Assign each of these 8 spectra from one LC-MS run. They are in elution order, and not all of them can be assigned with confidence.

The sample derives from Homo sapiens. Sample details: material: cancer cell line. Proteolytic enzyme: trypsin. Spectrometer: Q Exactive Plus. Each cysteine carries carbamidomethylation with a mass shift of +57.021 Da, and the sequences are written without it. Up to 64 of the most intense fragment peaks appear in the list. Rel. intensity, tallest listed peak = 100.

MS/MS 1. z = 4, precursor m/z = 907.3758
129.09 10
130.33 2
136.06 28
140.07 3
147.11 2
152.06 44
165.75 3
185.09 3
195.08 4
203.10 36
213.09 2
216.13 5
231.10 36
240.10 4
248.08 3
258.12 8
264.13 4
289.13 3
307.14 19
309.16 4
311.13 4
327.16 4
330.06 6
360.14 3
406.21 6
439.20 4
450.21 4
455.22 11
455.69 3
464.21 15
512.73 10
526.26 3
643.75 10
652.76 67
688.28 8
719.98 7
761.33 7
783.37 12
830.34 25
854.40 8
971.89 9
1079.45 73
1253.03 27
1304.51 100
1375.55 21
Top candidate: TEESKADS(+79.97)PPPSYPTQQAEQAPNTCECHVCK
Assignment confidence: probable, 90%
Modified residues: phosphorylation on S8
Formula: C145H225N42O59PS3
Explained intensity: 77%
Bond coverage: 10 of 30
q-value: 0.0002
Source protein: Protein FAM193A (FAM193A, P78312)
Precursor neutral mass: 3625.474 Da
Peak assignments: 1304.51 (y10+); 1079.45 (y18++); 652.76 (y10++); 231.10 (b2+); 203.10 (a2+); 1253.03 (y21++); 830.34 (b8-H3PO4+); 1375.55 (y11+); 307.14 (y2+); 464.21 (b9-H3PO4++); 455.22 (int(PTQQ)); 643.75 (y10-H2O++); 512.73 (b10-H3PO4++); 971.89 (y16-NH3++); 688.28 (y11++); 761.33 (b7+); 719.98 (y18+++); 406.21 (y3+); 216.13 (int(SK)); 327.16 (int(PTQ)); 309.16 (int(PTQ-H2O)); 360.14 (b3+); 526.26 (int(PTQQA)); 185.09 (int(PS)); 213.09 (b2-H2O+); 147.11 (y1+)

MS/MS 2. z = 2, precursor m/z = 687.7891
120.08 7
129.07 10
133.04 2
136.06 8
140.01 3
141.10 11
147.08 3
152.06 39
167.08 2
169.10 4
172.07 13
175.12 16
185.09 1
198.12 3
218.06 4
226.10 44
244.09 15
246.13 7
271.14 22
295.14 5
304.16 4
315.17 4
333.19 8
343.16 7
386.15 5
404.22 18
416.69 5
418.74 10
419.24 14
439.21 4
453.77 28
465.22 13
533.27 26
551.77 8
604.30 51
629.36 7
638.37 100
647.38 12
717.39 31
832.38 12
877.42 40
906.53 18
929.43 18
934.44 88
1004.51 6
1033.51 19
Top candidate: SSS(+79.97)VGCLAEASAR
Assignment confidence: likely, 70%
Alternative assignments: SS(+79.97)SVGCLAEASAR [unlikely, 15%]; S(+79.97)SSVGCLAEASAR [unlikely, 10%]
Source protein: Transcription factor HIVEP3 (HIVEP3, Q5T1R4)
Precursor neutral mass: 1373.564 Da
Peak assignments, assuming the first: 934.44 (y9+); 604.30 (y6+); 877.42 (y8+); 717.39 (y7+); 533.27 (y5+); 1033.51 (y10+); 404.22 (y4+); 175.12 (y1+); 244.09 (b3-H3PO4+); 551.77 (y11-H3PO4++); 333.19 (y3+); 343.16 (b4-H3PO4+); 439.21 (y8++); 218.06 (int(GC)); 147.08 (a2+); 133.04 (C(cam) immonium)

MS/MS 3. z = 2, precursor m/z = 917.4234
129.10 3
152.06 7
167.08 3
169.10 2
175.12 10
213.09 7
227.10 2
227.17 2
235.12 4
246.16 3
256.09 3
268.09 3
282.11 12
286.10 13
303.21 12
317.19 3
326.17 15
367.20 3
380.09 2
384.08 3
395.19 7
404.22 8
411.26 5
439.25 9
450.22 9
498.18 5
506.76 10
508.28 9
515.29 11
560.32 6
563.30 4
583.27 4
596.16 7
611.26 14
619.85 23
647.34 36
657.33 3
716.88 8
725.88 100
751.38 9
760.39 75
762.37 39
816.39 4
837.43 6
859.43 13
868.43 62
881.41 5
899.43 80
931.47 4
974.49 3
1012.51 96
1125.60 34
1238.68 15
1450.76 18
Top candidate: SES(+79.97)PDLILHDSGVSAAR
Assignment confidence: confident, 98%
Modified residues: phosphorylation on S3
Formula: C73H121N22O31P
Explained intensity: 85%
Bond coverage: 12 of 16
Source protein: Transcription factor Sp9 (SP9, P0CG40)
Precursor neutral mass: 1832.832 Da
Peak assignments: 725.88 (y14++); 1012.51 (y10+); 899.43 (y9+); 760.39 (y15-H3PO4++); 868.43 (prec-H3PO4++); 762.37 (y8+); 647.34 (y7+); 1125.60 (y11+); 619.85 (y12++); 1450.76 (y14+); 326.17 (int(PDL)); 1238.68 (y12+); 611.26 (b6-H3PO4+); 286.10 (b3-H3PO4+); 175.12 (y1+); 506.76 (y10++); 439.25 (int(PDLI)); 450.22 (y9++); 404.22 (y4+); 716.88 (y14-H2O++); 596.16 (b5+); 213.09 (int(PD)); 837.43 (b8-H3PO4+); 560.32 (y6+); 498.18 (b5-H3PO4+); 563.30 (y11++); 246.16 (y2+); 974.49 (b9-H3PO4+); 317.19 (y3+); 384.08 (b3+); 227.17 (int(LI)); 380.09 (int(S(+79.97)PD))

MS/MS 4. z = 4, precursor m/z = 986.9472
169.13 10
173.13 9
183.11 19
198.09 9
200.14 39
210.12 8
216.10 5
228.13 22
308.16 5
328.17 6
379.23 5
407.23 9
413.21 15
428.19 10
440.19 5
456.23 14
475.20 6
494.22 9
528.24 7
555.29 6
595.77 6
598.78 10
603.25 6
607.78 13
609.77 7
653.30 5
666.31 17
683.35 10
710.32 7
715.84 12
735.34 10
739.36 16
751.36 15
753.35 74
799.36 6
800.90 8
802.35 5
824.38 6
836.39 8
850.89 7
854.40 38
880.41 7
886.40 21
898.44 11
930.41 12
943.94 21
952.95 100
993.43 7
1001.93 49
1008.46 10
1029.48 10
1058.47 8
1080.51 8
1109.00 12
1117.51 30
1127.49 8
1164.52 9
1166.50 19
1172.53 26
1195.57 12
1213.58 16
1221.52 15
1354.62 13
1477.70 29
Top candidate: QVPVMQGTGMQGASIQGGSQPGGFS(+79.97)PGQNQVTPQDHEK
Assignment confidence: probable, 90%
Modified residues: phosphorylation on S25
Formula: C161H255N50O60PS2
Explained intensity: 63%
Bond coverage: 13 of 37
Source protein: Cleavage stimulation factor subunit 2 (CSTF2, P33240)
Precursor neutral mass: 3943.760 Da
Peak assignments: 952.95 (y18-H3PO4++); 753.35 (y6+); 1001.93 (y18++); 200.14 (a2+); 854.40 (y7+); 1117.51 (y22-H3PO4++); 1477.70 (y13+); 228.13 (b2+); 1166.50 (y22++); 739.36 (y13++); 1221.52 (y23-H2O++); 413.21 (y3+); 456.23 (int(PVMQ)); 1354.62 (b14-H2O+); 1195.57 (y10+); 898.44 (b9+); 683.35 (b6+); 735.34 (y6-H2O+); 1029.48 (b10+); 407.23 (b4-NH3+); 198.09 (int(SQ-H2O)); 210.12 (b2-H2O+); 836.39 (y7-H2O+); 528.24 (y4+); 993.43 (y18-NH3++); 328.17 (int(PVM)); 555.29 (b5+); 653.30 (y11-H2O++); 216.10 (int(SQ)); 308.16 (b3-NH3+)

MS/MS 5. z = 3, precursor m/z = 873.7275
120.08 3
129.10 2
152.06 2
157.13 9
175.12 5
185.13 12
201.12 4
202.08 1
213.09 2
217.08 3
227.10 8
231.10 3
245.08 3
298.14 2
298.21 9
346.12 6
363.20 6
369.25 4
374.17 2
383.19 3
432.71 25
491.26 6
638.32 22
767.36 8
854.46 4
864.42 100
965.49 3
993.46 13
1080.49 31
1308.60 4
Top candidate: AILASES(+79.97)SIETEDLSEPEFQSTR
Assignment confidence: unlikely, 35%
Alternative assignments: AILAS(+79.97)ESSIETEDLSEPEFQSTR [unlikely, 30%]; AILASESS(+79.97)IETEDLSEPEFQSTR [unlikely, 30%]
Source protein: KICSTOR complex protein SZT2 (SZT2, Q5T011)
Precursor neutral mass: 2618.161 Da
Peak assignments, assuming the first: 864.42 (y7+); 1080.49 (y9+); 432.71 (y7++); 638.32 (y5+); 993.46 (y8+); 185.13 (b2+); 157.13 (a2+); 298.21 (b3+); 767.36 (y6+); 227.10 (int(EP)); 491.26 (y4+); 346.12 (int(TED)); 363.20 (y3+); 175.12 (y1+); 854.46 (b9-H3PO4+); 1308.60 (y11+); 369.25 (b4+); 201.12 (int(SI)); 245.08 (int(ED)); 217.08 (int(SE)); 231.10 (int(ET)); 213.09 (int(ET-H2O)); 374.17 (int(PEF))

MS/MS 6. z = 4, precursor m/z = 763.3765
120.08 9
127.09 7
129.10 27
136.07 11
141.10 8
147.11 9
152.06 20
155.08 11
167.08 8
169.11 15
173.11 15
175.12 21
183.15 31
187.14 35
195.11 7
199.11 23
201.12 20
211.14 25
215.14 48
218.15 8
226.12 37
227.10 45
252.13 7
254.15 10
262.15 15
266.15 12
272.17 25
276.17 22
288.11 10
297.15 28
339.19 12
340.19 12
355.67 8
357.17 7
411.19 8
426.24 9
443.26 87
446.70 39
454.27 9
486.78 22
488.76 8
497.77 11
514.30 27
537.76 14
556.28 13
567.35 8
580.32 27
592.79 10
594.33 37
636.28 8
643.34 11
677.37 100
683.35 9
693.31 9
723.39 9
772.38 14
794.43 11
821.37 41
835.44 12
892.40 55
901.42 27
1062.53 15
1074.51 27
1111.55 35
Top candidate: RLS(+79.97)AQGQAISVVGSLSSMSPLEEEAPQAK
Assignment confidence: probable, 90%
Modified residues: phosphorylation on S3
Formula: C125H213N36O48PS
Explained intensity: 42%
Bond coverage: 12 of 28
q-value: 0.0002
Source protein: Symplekin (SYMPK, Q92797)
Precursor neutral mass: 3049.477 Da
Peak assignments: 443.26 (y4+); 892.40 (b8+); 821.37 (b7+); 446.70 (b8++); 1111.55 (y10+); 297.15 (int(APQ)); 129.10 (y1-H2O+); 514.30 (y5+); 1074.51 (b10-H2O+); 901.42 (y8+); 201.12 (y2-NH3+); 772.38 (y7+); 537.76 (b10-H2O++); 556.28 (y10++); 340.19 (int(PLE)); 794.43 (b8-H3PO4+); 643.34 (y6+); 497.77 (b10-H3PO4++); 723.39 (b7-H3PO4+); 147.11 (y1+); 693.31 (b6+); 411.19 (b7++); 218.15 (y2+); 636.28 (b5+); 127.09 (b2-NH3++)

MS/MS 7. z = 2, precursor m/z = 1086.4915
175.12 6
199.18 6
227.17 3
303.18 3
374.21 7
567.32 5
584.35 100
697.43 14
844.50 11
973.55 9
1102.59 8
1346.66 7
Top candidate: LLSS(+79.97)ESEDEEEFIPLAQR
Assignment confidence: unlikely, 35%
Alternative assignments: LLS(+79.97)SESEDEEEFIPLAQR [unlikely, 35%]; LLSSES(+79.97)EDEEEFIPLAQR [unlikely, 25%]
Source protein: Structure-specific endonuclease subunit EME1 (EME1, Q96AY2)
Precursor neutral mass: 2170.968 Da
Peak assignments, assuming the first: 584.35 (y5+); 697.43 (y6+); 844.50 (y7+); 973.55 (y8+); 1102.59 (y9+); 374.21 (y3+); 1346.66 (y11+); 175.12 (y1+); 199.18 (a2+); 567.32 (y5-NH3+); 227.17 (b2+); 303.18 (y2+)

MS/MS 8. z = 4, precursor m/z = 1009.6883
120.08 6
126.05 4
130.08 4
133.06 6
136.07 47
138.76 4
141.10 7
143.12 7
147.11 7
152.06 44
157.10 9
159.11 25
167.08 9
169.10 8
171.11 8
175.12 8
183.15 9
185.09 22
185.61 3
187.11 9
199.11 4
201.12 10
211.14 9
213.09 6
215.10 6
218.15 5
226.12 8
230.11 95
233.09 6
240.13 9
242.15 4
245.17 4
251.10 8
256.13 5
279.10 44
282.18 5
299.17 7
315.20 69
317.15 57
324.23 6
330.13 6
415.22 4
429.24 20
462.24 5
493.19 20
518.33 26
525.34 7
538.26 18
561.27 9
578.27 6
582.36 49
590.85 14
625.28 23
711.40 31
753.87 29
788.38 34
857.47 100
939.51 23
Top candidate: YDVDLSLTTQDTEHDMVISTS(+79.97)PSGGS(+79.97)EADIEGPLPAK
Assignment confidence: unlikely, 15%
Alternative assignments: YDVDLS(+79.97)LTTQDTEHDMVISTSPSGGS(+79.97)EADIEGPLPAK [unlikely, 15%]; YDVDLSLTTQDTEHDMVISTS(+79.97)PS(+79.97)GGSEADIEGPLPAK [unlikely, 10%]; YDVDLS(+79.97)LTTQDTEHDMVISTSPS(+79.97)GGSEADIEGPLPAK [unlikely, 10%]; something else [possible, 50%]
Precursor neutral mass: 4034.724 Da
Peak assignments, assuming the first: 315.20 (y3+); 582.36 (y6+); 279.10 (b2+); 788.38 (b7-H2O+); 711.40 (y7+); 753.87 (y16-H3PO4++); 939.51 (y9+); 429.24 (int(DLSL)); 493.19 (b4+); 201.12 (y2-NH3+); 251.10 (a2+); 525.34 (y5+); 147.11 (y1+); 330.13 (int(DVD)); 218.15 (y2+); 130.08 (y1-NH3+)